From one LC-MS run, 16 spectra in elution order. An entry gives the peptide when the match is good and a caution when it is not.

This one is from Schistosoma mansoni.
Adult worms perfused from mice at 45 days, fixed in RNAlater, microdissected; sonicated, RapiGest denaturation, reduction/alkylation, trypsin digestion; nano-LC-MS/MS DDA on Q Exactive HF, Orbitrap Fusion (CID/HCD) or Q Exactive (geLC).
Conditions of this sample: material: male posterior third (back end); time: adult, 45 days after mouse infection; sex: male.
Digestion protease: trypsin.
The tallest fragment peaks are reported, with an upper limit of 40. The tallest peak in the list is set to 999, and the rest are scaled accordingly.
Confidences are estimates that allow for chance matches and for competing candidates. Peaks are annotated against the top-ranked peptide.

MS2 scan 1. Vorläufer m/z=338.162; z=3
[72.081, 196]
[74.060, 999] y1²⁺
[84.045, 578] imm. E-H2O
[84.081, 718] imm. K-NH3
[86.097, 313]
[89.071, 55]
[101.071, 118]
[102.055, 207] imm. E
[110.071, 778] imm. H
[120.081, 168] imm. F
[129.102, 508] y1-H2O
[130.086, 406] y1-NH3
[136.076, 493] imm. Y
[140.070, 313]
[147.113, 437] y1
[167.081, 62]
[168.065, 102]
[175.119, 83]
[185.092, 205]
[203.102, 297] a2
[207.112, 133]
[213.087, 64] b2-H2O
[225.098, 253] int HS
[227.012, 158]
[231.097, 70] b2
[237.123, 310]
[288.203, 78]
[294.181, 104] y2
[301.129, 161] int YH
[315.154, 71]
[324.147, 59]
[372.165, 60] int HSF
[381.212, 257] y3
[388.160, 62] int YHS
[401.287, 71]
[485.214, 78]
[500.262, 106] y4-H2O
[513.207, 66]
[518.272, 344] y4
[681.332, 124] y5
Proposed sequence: TETYHSFK (confidence 99%)
Modified residues: none | Explained intensity: 74% | Bond coverage: 6 of 7 | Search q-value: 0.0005 | Organism: Schistosoma mansoni

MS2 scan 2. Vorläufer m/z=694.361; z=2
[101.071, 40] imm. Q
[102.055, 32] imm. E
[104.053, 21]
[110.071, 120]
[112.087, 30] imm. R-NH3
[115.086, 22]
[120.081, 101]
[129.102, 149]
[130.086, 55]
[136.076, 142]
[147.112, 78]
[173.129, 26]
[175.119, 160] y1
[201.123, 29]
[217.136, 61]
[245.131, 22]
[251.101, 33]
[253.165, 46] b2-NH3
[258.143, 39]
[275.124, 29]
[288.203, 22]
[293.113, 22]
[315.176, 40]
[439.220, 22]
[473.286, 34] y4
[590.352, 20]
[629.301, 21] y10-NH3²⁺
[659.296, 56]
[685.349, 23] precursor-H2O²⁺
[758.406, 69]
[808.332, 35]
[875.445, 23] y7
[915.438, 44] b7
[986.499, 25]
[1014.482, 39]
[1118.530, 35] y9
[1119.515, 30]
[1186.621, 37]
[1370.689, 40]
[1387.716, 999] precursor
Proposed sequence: LRNEC(cam)LEVQAR (confidence 90%)
Modified residues: carbamidomethylation on C5 | Explained intensity: 52% | Bond coverage: 4 of 10 | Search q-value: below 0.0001 | Organism: Schistosoma mansoni

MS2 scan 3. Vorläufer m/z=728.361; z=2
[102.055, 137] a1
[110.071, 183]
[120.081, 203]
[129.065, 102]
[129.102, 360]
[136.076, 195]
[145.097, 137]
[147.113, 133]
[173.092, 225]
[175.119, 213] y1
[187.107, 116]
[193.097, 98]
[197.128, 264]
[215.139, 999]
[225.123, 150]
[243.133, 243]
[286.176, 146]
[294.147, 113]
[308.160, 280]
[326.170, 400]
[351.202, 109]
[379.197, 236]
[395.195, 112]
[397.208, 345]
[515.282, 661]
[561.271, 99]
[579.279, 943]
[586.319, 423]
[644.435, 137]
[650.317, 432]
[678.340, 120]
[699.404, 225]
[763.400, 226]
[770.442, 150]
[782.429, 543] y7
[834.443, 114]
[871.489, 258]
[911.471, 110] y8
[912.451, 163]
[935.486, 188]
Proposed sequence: ESAEKEPAWGPVR (confidence 90%)
Modified residues: none | Explained intensity: 10% | Bond coverage: 3 of 12 | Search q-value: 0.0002

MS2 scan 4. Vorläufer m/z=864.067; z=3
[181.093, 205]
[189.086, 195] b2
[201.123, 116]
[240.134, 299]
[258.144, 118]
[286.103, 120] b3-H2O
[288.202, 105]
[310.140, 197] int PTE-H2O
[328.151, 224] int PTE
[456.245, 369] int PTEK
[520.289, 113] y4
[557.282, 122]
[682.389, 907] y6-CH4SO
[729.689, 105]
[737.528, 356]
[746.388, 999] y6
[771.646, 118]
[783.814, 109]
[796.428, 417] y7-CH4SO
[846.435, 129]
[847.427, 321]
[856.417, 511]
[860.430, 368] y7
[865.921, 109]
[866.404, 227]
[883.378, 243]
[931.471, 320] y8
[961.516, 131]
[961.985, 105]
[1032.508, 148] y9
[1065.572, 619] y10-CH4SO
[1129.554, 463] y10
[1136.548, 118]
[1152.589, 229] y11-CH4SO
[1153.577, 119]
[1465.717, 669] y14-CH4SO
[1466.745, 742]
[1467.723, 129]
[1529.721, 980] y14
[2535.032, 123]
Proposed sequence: STDNSTPTEKPSESPTANPEM(ox)VVR (confidence 90%)
Modified residues: oxidation on M21 | Explained intensity: 61% | Bond coverage: 8 of 23 | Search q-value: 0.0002 | Organism: Schistosoma mansoni

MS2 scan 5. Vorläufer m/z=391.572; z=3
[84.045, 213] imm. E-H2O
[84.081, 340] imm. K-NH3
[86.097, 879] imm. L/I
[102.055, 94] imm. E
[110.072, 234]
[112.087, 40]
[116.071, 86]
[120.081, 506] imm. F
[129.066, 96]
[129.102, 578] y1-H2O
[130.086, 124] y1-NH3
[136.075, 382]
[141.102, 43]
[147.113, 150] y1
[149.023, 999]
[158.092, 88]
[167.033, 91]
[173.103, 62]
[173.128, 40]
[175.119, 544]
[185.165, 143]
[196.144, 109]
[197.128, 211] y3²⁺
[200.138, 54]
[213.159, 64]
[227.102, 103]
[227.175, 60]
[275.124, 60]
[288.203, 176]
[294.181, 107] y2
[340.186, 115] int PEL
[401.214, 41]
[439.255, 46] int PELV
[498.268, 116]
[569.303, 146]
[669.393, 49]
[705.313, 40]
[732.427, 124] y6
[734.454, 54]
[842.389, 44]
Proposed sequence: QIAKPELVFK (confidence 90%)
Modified residues: none | Explained intensity: 47% | Bond coverage: 4 of 9 | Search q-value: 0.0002 | Organism: Schistosoma mansoni

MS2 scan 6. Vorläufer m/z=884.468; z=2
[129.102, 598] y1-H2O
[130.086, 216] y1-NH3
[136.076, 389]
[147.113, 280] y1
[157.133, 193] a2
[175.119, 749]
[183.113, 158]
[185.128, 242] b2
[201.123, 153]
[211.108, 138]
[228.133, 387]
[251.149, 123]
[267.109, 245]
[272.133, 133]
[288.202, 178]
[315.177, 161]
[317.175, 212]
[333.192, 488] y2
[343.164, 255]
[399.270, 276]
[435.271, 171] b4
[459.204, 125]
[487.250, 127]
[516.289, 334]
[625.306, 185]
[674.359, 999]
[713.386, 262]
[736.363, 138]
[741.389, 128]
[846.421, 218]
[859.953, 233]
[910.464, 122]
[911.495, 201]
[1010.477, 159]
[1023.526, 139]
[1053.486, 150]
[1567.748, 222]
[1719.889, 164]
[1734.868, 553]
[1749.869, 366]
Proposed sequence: AIIHETLKEGVEDWK (confidence 90%)
Modified residues: none | Explained intensity: 21% | Bond coverage: 4 of 14 | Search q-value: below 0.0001 | Organism: Schistosoma mansoni

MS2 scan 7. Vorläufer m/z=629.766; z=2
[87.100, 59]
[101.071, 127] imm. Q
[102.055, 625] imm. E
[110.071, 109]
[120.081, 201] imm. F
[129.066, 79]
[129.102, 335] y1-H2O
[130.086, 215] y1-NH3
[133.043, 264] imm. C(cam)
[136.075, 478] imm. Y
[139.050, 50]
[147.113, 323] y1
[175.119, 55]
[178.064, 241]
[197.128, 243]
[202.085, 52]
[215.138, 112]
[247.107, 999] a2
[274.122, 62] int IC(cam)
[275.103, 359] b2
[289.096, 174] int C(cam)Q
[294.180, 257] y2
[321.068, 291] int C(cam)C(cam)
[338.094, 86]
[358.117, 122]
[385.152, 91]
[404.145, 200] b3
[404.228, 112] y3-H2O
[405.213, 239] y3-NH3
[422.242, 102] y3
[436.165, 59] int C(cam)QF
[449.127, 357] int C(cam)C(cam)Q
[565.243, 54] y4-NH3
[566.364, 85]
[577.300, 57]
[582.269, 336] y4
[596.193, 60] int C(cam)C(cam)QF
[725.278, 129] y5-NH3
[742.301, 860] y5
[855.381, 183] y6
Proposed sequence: (pyro)-QYEIC(cam)C(cam)QFK (confidence 99%)
Modified residues: cyclisation to pyroglutamate on the N-terminus, carbamidomethylation on C5 and carbamidomethylation on C6 | Explained intensity: 84% | Bond coverage: 7 of 8 | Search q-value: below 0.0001 | Organism: Schistosoma mansoni

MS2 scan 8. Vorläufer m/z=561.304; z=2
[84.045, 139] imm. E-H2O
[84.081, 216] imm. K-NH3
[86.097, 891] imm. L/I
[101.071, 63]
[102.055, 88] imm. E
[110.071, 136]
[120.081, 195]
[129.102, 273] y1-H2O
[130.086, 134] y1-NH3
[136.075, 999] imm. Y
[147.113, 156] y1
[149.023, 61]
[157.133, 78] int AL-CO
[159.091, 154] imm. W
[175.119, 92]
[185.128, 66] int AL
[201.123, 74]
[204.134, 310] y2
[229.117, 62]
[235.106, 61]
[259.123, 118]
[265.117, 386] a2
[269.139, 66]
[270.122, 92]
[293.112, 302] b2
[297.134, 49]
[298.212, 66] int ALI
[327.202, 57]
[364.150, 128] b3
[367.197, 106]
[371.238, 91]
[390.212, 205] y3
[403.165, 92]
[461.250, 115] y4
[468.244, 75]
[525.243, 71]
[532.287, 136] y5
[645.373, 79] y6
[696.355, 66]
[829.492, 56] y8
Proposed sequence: YEALIAAWGK (confidence 99%)
Modified residues: none | Explained intensity: 75% | Bond coverage: 8 of 9 | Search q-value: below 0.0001 | Organism: Schistosoma mansoni

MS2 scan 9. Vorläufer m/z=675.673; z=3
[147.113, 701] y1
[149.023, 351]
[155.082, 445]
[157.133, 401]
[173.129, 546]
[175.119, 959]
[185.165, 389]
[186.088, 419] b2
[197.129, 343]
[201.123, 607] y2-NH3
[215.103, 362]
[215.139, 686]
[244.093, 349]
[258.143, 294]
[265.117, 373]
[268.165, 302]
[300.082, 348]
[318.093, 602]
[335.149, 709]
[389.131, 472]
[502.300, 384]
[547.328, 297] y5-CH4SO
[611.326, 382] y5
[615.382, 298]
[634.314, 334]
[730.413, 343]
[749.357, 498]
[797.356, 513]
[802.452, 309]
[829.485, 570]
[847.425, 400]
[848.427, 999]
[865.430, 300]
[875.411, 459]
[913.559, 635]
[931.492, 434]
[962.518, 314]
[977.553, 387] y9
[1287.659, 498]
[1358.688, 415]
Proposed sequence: GQTFGEATQQPGLVFVM(ox)AK (confidence 60%)
Looks chimeric with: DSDAIVNWC(cam)LR (2+), giving y1 175.119, b3 318.093, b4 389.131, y4 634.314, y6 847.425

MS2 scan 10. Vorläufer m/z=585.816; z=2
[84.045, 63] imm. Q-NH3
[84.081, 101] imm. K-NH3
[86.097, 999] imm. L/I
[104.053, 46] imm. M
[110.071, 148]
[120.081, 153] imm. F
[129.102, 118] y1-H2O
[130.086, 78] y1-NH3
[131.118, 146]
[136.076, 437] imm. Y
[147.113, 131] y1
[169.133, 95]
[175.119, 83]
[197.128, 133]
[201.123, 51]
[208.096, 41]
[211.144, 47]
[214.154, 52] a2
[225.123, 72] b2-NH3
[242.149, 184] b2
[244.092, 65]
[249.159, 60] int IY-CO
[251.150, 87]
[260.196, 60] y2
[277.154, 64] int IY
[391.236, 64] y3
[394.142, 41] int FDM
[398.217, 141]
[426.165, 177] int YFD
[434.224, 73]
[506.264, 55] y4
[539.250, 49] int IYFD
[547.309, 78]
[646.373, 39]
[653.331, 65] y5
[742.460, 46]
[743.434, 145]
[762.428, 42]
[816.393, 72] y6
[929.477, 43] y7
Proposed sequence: IQIYFDMLK (confidence 99%)
Modified residues: none | Explained intensity: 69% | Bond coverage: 7 of 8 | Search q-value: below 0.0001 | Organism: Schistosoma mansoni

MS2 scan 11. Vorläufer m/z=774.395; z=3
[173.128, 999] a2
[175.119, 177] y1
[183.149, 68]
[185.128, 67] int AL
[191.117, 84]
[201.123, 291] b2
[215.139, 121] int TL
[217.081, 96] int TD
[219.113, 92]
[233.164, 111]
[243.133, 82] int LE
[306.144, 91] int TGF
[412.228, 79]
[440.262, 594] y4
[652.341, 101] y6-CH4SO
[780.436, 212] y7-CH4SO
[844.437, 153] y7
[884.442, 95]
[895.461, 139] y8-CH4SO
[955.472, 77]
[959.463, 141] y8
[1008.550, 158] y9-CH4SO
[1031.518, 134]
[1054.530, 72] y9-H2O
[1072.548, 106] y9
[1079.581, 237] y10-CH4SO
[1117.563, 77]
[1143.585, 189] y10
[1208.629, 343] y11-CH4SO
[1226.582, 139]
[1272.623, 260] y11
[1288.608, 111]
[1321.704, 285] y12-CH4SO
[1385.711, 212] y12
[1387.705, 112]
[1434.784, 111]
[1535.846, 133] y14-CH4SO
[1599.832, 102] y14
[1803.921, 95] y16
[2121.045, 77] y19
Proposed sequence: TVTDTGFTLLEALDKM(ox)EPPAR (confidence 99%)
Modified residues: oxidation on M16 | Explained intensity: 81% | Bond coverage: 11 of 20 | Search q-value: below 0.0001

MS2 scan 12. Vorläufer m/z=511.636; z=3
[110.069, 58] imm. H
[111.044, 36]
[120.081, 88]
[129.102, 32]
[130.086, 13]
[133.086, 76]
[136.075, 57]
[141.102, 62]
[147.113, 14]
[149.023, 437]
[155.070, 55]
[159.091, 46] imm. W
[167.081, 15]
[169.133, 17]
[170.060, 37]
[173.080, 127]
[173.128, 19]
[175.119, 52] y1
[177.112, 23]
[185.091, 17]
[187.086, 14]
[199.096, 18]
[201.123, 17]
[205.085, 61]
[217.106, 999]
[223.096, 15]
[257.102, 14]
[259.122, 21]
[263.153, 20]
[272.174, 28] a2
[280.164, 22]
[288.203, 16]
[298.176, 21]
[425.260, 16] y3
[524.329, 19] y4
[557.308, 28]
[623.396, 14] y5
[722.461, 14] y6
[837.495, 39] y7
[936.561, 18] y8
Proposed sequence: LWPSLVDVVVLHR (confidence 90%)
Modified residues: none | Explained intensity: 11% | Bond coverage: 7 of 12 | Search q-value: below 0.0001 | Organism: Schistosoma mansoni

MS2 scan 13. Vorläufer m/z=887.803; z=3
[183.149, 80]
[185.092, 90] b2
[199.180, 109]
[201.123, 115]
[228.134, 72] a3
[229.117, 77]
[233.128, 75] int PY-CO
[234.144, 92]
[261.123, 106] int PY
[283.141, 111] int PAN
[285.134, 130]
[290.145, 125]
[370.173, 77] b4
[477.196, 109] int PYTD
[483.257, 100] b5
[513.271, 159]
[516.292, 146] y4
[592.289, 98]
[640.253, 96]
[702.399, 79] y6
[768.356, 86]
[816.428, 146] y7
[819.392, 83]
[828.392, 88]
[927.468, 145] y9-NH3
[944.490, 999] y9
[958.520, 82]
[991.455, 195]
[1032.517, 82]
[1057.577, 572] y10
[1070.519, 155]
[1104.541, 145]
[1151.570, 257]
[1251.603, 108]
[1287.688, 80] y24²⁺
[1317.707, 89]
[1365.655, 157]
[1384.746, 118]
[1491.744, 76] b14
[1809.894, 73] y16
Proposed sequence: SPANLAGLKPYTDYIIGANSVLNNR (confidence 90%)
Modified residues: none | Explained intensity: 53% | Bond coverage: 11 of 24 | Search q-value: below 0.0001 | Organism: Schistosoma mansoni

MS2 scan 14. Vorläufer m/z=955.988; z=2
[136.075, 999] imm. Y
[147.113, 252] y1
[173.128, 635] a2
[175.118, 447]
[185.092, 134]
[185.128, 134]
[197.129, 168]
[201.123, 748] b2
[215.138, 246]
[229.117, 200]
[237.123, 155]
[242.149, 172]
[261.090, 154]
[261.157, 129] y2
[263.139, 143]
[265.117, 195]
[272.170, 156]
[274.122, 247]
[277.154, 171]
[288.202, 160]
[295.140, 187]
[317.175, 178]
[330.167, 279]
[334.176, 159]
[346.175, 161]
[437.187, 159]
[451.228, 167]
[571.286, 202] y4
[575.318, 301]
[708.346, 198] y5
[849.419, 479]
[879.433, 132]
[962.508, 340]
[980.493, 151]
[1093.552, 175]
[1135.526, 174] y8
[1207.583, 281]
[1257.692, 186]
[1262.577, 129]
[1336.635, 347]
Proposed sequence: SIITYVVTYYHYFNK (confidence 90%)
Modified residues: none | Explained intensity: 33% | Bond coverage: 6 of 14 | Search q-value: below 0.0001 | Organism: Schistosoma mansoni
Looks chimeric with: TVEMLQNMITSGMNIAR (2+), giving y1 175.118, b3 330.167, y8 849.419, y9 962.508, y10 1093.552

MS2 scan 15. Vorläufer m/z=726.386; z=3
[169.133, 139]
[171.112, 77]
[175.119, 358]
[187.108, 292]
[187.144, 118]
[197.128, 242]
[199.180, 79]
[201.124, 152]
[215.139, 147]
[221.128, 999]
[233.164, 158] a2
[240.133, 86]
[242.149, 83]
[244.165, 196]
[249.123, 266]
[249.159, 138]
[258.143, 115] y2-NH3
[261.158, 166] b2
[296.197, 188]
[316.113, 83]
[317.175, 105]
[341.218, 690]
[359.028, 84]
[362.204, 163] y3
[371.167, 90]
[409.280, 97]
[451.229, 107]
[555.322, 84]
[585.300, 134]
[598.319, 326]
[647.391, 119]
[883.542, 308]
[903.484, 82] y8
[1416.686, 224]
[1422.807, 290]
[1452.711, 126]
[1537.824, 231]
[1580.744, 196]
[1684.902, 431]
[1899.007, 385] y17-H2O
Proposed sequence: IFITNDLTEQVLDEAISQK (confidence 60%)

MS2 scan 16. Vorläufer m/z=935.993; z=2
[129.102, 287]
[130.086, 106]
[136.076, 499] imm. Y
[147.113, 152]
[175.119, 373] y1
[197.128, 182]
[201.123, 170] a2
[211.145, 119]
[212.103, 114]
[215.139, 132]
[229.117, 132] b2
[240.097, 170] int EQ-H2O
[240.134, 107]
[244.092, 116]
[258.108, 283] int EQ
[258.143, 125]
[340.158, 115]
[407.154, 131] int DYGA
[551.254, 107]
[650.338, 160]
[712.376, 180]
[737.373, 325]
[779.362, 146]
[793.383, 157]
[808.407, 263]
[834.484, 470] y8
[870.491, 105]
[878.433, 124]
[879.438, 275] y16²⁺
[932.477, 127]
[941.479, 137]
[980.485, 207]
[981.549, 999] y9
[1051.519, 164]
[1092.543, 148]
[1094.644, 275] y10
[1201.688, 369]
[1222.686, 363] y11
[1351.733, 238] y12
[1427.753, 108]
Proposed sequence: LDYGAEQIFGGYLLGVR (confidence 99%)
Modified residues: none | Explained intensity: 50% | Bond coverage: 8 of 16 | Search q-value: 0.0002 | Organism: Schistosoma mansoni
Looks chimeric with: EKLC(cam)YVALDFEQEMATAASSSSLEK (3+), giving y1 147.113, b2 258.143, y6 650.338, y8 808.407, y10 980.485, y11 1051.519, b9 1092.543